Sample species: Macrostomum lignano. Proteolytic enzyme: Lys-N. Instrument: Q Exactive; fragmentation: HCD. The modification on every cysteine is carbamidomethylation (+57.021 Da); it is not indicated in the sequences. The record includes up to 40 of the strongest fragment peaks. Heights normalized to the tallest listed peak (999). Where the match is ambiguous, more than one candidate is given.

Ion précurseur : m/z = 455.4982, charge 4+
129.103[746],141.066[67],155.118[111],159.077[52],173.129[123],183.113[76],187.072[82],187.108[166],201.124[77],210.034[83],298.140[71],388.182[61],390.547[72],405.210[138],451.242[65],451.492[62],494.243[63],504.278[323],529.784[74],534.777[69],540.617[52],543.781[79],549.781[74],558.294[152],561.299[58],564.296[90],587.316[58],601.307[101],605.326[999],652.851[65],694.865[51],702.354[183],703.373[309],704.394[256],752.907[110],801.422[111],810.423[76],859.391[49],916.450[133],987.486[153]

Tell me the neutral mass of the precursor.
1817.964 Da, obtained as 4 × (m/z − 1.00728).

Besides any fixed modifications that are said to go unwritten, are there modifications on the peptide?
No, none to report.

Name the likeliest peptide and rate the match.
KADVTSRDGGKVTVRTE, probability 0.99

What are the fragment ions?
159.08 is internal-AD-CO; 173.13 is internal-VT-CO; 183.11 is b2-NH3; 187.07 is internal-AD; 201.12 is internal-VT; 298.14 is b3-NH3; 388.18 is y3-NH3; 405.21 is y3; 451.24 is parent-NH3^4+; 451.49 is parent-NH3^4+ M+1; 494.24 is b10^2+; 504.28 is y4; 540.62 is y15^3+; 549.78 is b11-NH3^2+; 558.29 is b11^2+; 564.30 is y16^3+; 587.32 is y5-H2O; 605.33 is y5; 652.85 is y12^2+; 694.87 is y13-NH3^2+; 703.37 is y13^2+; 704.39 is y6; 752.91 is y14^2+; 801.42 is y15-H2O^2+; 810.42 is y15^2+; 987.49 is b10